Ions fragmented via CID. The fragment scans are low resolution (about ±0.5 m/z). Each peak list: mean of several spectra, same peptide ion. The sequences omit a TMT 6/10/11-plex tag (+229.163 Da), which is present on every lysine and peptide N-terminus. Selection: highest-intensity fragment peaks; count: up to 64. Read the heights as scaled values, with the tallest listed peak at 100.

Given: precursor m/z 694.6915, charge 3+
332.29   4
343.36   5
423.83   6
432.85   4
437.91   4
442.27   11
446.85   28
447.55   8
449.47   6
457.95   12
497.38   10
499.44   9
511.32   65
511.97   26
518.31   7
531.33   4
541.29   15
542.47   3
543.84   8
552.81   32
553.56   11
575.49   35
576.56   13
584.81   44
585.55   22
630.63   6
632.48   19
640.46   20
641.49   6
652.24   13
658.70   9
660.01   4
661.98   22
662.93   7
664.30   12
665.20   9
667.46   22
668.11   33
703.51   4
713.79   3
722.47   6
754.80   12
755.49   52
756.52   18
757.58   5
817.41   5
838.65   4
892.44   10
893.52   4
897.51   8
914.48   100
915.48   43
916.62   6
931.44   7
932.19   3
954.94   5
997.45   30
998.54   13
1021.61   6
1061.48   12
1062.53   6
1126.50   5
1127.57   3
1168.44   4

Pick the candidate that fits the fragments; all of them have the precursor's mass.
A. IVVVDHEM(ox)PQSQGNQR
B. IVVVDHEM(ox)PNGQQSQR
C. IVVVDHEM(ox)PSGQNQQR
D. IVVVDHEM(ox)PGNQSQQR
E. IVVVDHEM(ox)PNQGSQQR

Result: E, IVVVDHEM(ox)PNQGSQQR.

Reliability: high, 99%
Annotation:
518.31 → y4
575.49 → y5
817.41 → y7
914.48 → y8
457.95 → y8++
1061.48 → y9
531.33 → y9++
664.30 → y11++
343.36 → b1
442.27 → b2
541.29 → b3
640.46 → b4
755.49 → b5
892.44 → b6
446.85 → b6++
1021.61 → b7
511.32 → b7++
584.81 → b8++
754.80 → b11++
542.47 → b3 13C
576.56 → y5 13C
641.49 → b4 13C
756.52 → b5 13C
893.52 → b6 13C
915.48 → y8 13C
1062.53 → y9 13C